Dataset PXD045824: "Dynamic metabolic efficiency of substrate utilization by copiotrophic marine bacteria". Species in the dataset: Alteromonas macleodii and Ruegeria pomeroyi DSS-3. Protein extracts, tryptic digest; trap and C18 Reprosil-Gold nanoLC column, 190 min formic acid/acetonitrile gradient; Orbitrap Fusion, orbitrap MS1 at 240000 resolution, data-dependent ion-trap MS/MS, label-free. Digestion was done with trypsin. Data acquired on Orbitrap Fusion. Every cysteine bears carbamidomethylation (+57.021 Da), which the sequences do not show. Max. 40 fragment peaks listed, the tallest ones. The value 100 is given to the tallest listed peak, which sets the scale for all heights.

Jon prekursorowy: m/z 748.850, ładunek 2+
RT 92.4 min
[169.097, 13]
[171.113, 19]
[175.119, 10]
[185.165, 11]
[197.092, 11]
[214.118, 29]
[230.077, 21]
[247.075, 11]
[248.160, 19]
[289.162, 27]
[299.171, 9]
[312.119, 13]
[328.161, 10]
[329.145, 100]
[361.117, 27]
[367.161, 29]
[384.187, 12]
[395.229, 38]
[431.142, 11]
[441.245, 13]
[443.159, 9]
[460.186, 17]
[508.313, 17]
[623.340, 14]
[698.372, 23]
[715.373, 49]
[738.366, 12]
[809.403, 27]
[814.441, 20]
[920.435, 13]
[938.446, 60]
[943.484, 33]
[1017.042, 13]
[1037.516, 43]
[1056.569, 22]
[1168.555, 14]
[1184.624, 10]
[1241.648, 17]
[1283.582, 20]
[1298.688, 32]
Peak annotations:
- 248.160: y2
- 395.229: y3
- 508.313: y4
- 623.340: y5
- 738.366: y6
- 809.403: y7
- 938.446: y8
- 1037.516: y9
- 1168.555: y10
- 1283.582: y11
- 214.118: b2
- 329.145: b3
- 460.186: b4
- 920.435: y8-H2O
- 197.092: b2-NH3
- 312.119: b3-NH3
- 443.159: b4-NH3
- 230.077: int(ND)
- 247.075: int(DM)
- 361.117: int(NDM)
- 431.142: int(EADD)
Call: VNDMVEADDIFTK
Est. probability: 0.99
Mods: none
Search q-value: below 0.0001
Protein: DNA gyrase subunit B (gyrB, Q5LWU8)
Protein positions: 768-780
Taxon: Ruegeria pomeroyi
Measured neutral mass: 1495.685 Da
Another precursor seems to contribute: AALGGAIEVPTIDGGR [z=2] - y1 175.119, y3 289.162, b6 441.245, y7 715.373, y8 814.441, y9 943.484, y10 1056.569, y12 1184.624, y13 1241.648